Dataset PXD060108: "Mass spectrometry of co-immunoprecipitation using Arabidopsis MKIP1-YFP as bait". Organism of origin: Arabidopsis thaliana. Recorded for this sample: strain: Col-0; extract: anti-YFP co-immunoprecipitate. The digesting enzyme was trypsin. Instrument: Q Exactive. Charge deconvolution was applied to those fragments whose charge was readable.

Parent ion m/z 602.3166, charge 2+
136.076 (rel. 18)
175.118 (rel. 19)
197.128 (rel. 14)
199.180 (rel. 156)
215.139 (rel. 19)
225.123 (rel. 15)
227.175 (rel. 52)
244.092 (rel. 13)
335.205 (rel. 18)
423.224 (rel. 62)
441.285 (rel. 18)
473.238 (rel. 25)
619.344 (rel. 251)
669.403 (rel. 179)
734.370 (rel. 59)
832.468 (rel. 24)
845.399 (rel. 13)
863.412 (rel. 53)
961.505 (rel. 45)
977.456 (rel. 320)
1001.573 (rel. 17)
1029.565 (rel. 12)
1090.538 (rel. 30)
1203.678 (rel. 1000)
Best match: LLNEDPVFEK
Reliability: 50%
Other possibilities: ILNEDPVFEK (50%)
Matched peaks for the first candidate: 977.456 [y8]; 619.344 [y5]; 199.180 [a2]; 423.224 [y3]; 734.370 [y6]; 863.412 [y7]; 227.175 [b2]; 1090.538 [y9]; 473.238 [int PVFE]; 197.128 [int PV]; 845.399 [y7-H2O]; 244.092 [int NE]